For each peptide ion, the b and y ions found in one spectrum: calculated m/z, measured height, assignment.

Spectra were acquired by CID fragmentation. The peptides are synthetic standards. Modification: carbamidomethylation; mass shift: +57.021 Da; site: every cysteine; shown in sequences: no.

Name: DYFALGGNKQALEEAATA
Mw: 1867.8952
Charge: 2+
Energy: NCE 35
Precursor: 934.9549
mz_array: [279.098,333.177,426.166,462.219,497.203,516.272,573.293,583.285,591.262,601.804,610.287,639.828,667.309,704.346,704.349,722.376,724.330,768.870,775.383,795.910,804.389,838.373,839.907,877.441,890.431,903.442,966.468,1031.537,1094.526,1145.580,1165.564,1202.601,1259.623,1278.648,1372.707,1407.690,1443.744,1536.733,1590.812,1607.770,1678.807]
intensity_array: [1,1,2,2,3,1,3,1,3,1,4,2,2,9,9,1,1,29,5,13,71,4,100,2,80,3,2,1,3,1,8,1,4,14,1,10,1,7,1,4,1]
assignment: ["b2","y4","b3","y5","b4","y10++","y11++","b11++","y6","y12++","b5","b12++","b6","y7","b13++","y15++","b7","b14++","y8","y16++","b15++","b8","b16++","y17++","b17++","y9","b9","y10","b10","y11","b11","y12","y13","b12","y14","b13","y15","b14","y16","b15","b16"]

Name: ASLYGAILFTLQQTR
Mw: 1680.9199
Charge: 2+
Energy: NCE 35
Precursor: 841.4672
mz_array: [272.160,276.167,404.225,435.224,447.246,492.245,532.284,560.330,563.282,624.359,645.368,676.366,705.891,746.416,762.433,789.451,893.484,936.519,1006.568,1037.567,1119.652,1150.651,1190.689,1247.711,1278.709,1406.768,1410.774,1507.816,1523.858]
intensity_array: [1,9,24,2,1,2,68,1,9,1,37,27,13,59,5,33,100,21,73,18,25,16,5,15,16,13,1,10,1]
assignment: ["b3","y2","y3","b4","y7++","b5","y4","y9++","b6","y11++","y5","b7","y12++","y6","y13++","b8","y7","b9","y8","b10","y9","b11","y10","y11","b12","b13","y12","b14","y13"]

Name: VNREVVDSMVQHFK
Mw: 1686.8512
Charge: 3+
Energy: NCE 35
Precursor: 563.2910
mz_array: [214.119,216.124,250.135,280.153,294.181,299.669,329.687,349.203,370.220,395.207,406.717,431.240,438.723,450.233,496.237,499.262,515.753,559.299,598.331,629.316,658.367,697.399,697.846,771.380,789.408,794.899,812.426,876.440,899.458,991.467,1030.499,1090.535,1129.567,1257.626]
intensity_array: [3,5,3,2,34,6,14,10,5,17,25,31,86,22,55,49,28,4,51,18,100,71,71,44,24,11,63,27,31,22,16,6,1,8]
assignment: ["b2","y3++","b4++","y4++","y2","b5++","y5++","b6++","b3","y6++","b7++","y3","y7++","b8++","y8++","b4","b9++","y4","b5","b11++","y5","b6","b12++","b13++","y6","y13++","b7","y7","b8","y8","b9","y9","b10","b11"]

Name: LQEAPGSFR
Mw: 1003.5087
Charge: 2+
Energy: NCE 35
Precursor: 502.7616
mz_array: [175.119,242.150,282.150,317.669,322.187,371.193,382.190,409.219,442.230,446.220,466.241,539.282,563.294,596.304,634.331,683.336,763.373,830.404,891.432]
intensity_array: [1,37,1,1,2,15,1,1,27,11,2,1,56,1,27,1,100,1,1]
assignment: ["y1","b2","y5++","y6++","y2","b3","y7++","y3","b4","y8++","y4","b5","y5","b6","y6","b7","y7","b8","y8"]

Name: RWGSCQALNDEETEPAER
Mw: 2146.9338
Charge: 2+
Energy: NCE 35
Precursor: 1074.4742
mz_array: [304.162,343.188,375.199,400.209,472.251,487.241,537.251,595.252,601.294,647.272,651.794,659.286,687.313,702.342,751.342,775.330,831.357,831.384,838.852,846.368,887.378,959.452,960.427,996.424,1075.454,1188.521,1189.497,1302.581,1317.564,1373.618,1446.607,1501.677,1547.654,1661.707,1676.697,1748.739,1773.750,1805.761,1844.787,1973.829,1991.840]
intensity_array: [1,1,1,1,43,1,1,1,3,2,1,1,1,19,1,4,15,15,1,5,1,7,94,3,1,100,46,3,12,4,17,2,3,1,45,1,1,5,2,13,5]
assignment: ["y2","b2","y3","b3","y4","b4","b9++","y10++","y5","b5","y11++","b11++","y12++","y6","y13++","b6","y14++","y7","b14++","b7","b15++","b8","y8","y17++","y9","b10","y10","y11","b11","y12","b12","y13","b13","y14","b14","y15","b15","y16","b16","b17","y17"]

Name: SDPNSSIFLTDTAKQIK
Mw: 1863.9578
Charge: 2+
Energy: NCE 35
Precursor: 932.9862
mz_array: [260.197,300.119,388.255,414.162,501.194,509.301,516.350,582.835,587.388,588.226,639.377,688.435,701.310,726.409,739.362,783.430,803.391,803.462,831.957,848.378,859.933,889.470,904.510,961.463,1017.594,1062.510,1164.662,1177.537,1277.746,1278.585,1349.622,1364.778,1451.810,1477.717,1565.853,1605.776,1662.906,1718.859]
intensity_array: [1,1,1,1,1,1,1,1,1,2,1,7,3,2,1,1,7,7,100,2,2,1,11,2,9,1,21,1,5,2,1,3,2,1,1,1,1,2]
assignment: ["y2","b3","y3","b4","b5","y9++","y4","y10++","y5","b6","y11++","y6","b7","y13++","b14++","y14++","b15++","y7","y15++","b8","b16++","y16++","y8","b9","y9","b10","y10","b11","y11","b12","b13","y12","y13","b14","y14","b15","y15","b16"]

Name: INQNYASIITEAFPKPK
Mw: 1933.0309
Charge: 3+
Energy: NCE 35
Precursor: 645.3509
mz_array: [186.634,228.134,235.160,244.166,308.694,344.213,356.193,372.261,459.258,469.313,470.236,515.800,572.342,615.858,616.382,633.299,651.377,687.419,704.336,732.909,789.930,791.368,816.461,845.944,853.959,894.470,904.452,910.981,917.509,1017.536,1030.593,1118.584,1143.677,1230.709,1247.627,1301.746,1318.664,1464.810,1465.732,1578.853]
intensity_array: [1,5,1,2,1,1,2,1,2,7,3,4,4,7,14,10,6,16,1,23,42,10,5,20,100,4,3,47,10,1,2,1,1,1,1,1,1,1,1,1]
assignment: ["y3++","b2","y4++","y2","y5++","y6++","b3","y3","y8++","y4","b4","y9++","y10++","y11++","y5","b5","y12++","y6","b6","y13++","y14++","b7","y7","b15++","y15++","b16++","b8","y16++","y8","b9","y9","b10","y10","y11","b11","y12","b12","y13","b13","y14"]

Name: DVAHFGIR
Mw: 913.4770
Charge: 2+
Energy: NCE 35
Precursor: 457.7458
mz_array: [175.119,212.103,215.103,286.140,288.203,315.180,345.224,350.698,400.232,423.199,492.293,570.267,627.289,629.352,700.389,740.373,799.457]
intensity_array: [5,1,17,3,2,63,27,100,32,19,66,12,2,38,50,7,1]
assignment: ["y1","b4++","b2","b3","y2","y5++","y3","y6++","y7++","b4","y4","b5","b6","y5","y6","b7","y7"]

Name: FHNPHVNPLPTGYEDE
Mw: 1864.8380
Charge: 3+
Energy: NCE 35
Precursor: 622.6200
mz_array: [200.092,263.087,285.135,317.148,366.682,392.130,399.178,423.704,472.230,496.230,528.772,555.193,577.299,612.215,627.823,633.289,656.333,685.815,713.262,732.358,734.341,737.865,791.363,802.386,810.315,846.401,859.892,859.900,923.399,943.453,1020.452,1056.537,1134.495,1233.563,1254.638]
intensity_array: [1,11,1,1,1,4,1,3,1,1,28,2,3,3,2,1,13,1,1,1,1,29,1,100,14,1,76,76,1,1,1,1,1,1,1]
assignment: ["b3++","y2","b2","b5++","b6++","y3","b3","b7++","b8++","b4","b9++","y4","b10++","y5","b11++","b5","b12++","y12++","y6","b6","y13++","b13++","y14++","b14++","y7","b7","y15++","b15++","y8","b8","y9","b9","y10","y11","b11"]

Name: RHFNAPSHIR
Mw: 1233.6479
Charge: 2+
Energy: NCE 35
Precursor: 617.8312
mz_array: [175.119,288.203,294.167,305.177,362.188,397.717,425.262,441.236,471.251,474.233,512.294,530.775,539.781,555.279,609.347,626.316,680.384,723.369,794.427,810.401,941.495,947.459,1060.544,1078.554]
intensity_array: [2,1,1,1,1,1,3,3,1,16,1,11,14,4,100,6,6,2,8,4,15,8,20,31]
assignment: ["y1","y2","b2","y5++","b6++","y7++","y3","b3","y8++","b8++","y4","b9++","y9++","b4","y5","b5","y6","b6","y7","b7","y8","b8","b9","y9"]

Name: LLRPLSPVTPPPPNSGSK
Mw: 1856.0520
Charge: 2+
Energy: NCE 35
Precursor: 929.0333
mz_array: [291.166,378.198,383.277,480.329,489.311,491.254,492.241,586.364,589.294,589.314,593.413,634.890,680.445,683.416,686.347,689.372,740.438,777.498,783.400,812.464,815.949,855.981,872.491,876.567,880.452,977.614,981.500,1074.667,1080.568,1171.720,1177.621,1264.653,1268.772,1365.825,1377.737,1474.790,1479.868,1566.900,1623.922,1630.891,1710.954]
intensity_array: [1,3,8,5,1,2,2,5,5,5,6,4,15,3,27,6,3,4,29,4,31,13,6,24,100,88,12,5,2,7,12,4,4,2,7,13,4,2,2,1,2]
assignment: ["y3","y4","b3","b4","b9++","y10++","y5","b11++","y6","y12++","b5","b12++","b6","b13++","y7","y14++","b14++","b7","y8","b16++","y16++","b17++","y17++","b8","y9","b9","y10","b10","y11","b11","y12","y13","b12","b13","y14","y15","b14","b15","b16","y16","b17"]

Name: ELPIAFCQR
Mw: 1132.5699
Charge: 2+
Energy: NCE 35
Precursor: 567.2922
mz_array: [175.119,243.134,303.178,305.642,340.187,341.160,397.703,446.229,463.208,502.771,524.308,610.277,671.376,681.314,794.398,831.407,891.451,959.466,1004.535]
intensity_array: [1,2,1,1,1,1,1,100,14,1,3,16,2,19,2,1,11,1,1]
assignment: ["y1","b2","y2","y4++","b3","y5++","y6++","y7++","y3","y8++","b5","y4","b6","y5","y6","b7","y7","b8","y8"]

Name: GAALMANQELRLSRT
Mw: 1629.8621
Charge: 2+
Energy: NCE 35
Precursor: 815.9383
mz_array: [276.167,313.187,363.199,444.228,476.283,501.788,515.265,558.810,578.301,594.328,629.308,632.384,659.848,678.359,745.468,751.909,787.428,886.409,999.493,1002.569,1116.612,1155.594,1187.649,1268.678,1318.690,1355.710]
intensity_array: [10,14,28,14,55,2,23,13,37,21,14,11,20,12,100,64,31,31,22,6,7,83,11,38,7,33]
assignment: ["y2","b4","y3","b5","y4","y8++","b6","y9++","b11++","y10++","b7","y5","y11++","b13++","y6","y13++","y14++","b9","b10","y8","y9","b11","y10","b12","y11","b13"]

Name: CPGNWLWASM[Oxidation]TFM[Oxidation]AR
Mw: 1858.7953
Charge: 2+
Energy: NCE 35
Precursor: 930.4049
mz_array: [315.112,393.191,429.155,438.191,473.710,540.260,615.234,623.291,641.308,716.331,728.318,773.352,788.343,801.863,850.390,875.375,914.398,946.412,985.435,1072.467,1132.491,1219.502,1245.575,1320.550,1431.655,1467.618,1545.698,1602.719,1614.654,1685.691]
intensity_array: [2,4,7,1,1,8,13,1,12,1,23,2,12,4,10,51,18,58,14,3,100,3,51,3,17,4,4,3,2,3]
assignment: ["b3","y3","b4","y7++","y8++","y4","b5","y10++","y5","y11++","b6","y12++","y6","y13++","y14++","y7","b7","y8","b8","b9","y9","b10","y10","b11","y11","b12","y12","y13","b13","b14"]